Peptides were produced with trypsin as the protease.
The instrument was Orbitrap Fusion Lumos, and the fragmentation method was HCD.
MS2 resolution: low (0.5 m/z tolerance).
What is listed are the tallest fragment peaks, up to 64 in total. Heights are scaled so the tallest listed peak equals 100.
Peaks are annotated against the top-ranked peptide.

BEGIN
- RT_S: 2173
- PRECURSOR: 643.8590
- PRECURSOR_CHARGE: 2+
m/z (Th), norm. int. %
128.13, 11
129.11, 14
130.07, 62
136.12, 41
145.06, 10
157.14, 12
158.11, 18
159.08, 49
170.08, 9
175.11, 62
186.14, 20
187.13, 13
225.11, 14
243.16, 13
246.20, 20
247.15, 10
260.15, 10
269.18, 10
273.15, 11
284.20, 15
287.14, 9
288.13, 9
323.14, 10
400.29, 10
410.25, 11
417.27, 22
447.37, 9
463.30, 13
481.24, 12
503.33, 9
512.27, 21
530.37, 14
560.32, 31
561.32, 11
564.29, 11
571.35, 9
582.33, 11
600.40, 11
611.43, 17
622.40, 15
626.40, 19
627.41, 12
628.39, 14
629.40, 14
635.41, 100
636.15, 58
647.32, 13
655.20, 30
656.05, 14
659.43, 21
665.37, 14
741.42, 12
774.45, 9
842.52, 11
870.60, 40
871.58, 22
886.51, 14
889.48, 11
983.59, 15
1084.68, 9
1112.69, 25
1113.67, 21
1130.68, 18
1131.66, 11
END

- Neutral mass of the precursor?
  With 1.00728 as the proton mass, (m/z − 1.00728) × 2 = 1285.703 Da.

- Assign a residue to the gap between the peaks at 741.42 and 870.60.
  The gap equals 129.18 and corresponds to glutamate (E), which has a residue mass of 129.04.

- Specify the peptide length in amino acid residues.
  It has 10 residues.

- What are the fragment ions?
  y1 (175.11); b7 (870.60); b9 (1112.69); b7 isotope (871.58); y3 (417.27); y5 (659.43); y1-NH3 (158.11); y9 (1130.68); b5-NH3 (611.43); b8 (983.59); b5 (628.39); a1 (129.11); b6 (741.42); y1-H2O (157.14); b4-H2O (481.24); y9 isotope (1131.66); a7 (842.52); a5 (600.40); y7 (889.48); y3-NH3 (400.29); y2-NH3 (287.14); a9 (1084.68)

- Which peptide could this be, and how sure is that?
  RLQTELELER - confident, 99%

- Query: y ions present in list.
  y1, y3, y5, y7 and y9.

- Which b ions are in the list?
  b5, b6, b7, b8 and b9.

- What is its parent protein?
  Uncharacterized protein (Tb06.28P18.1040, Q585M2), residues 540 to 549.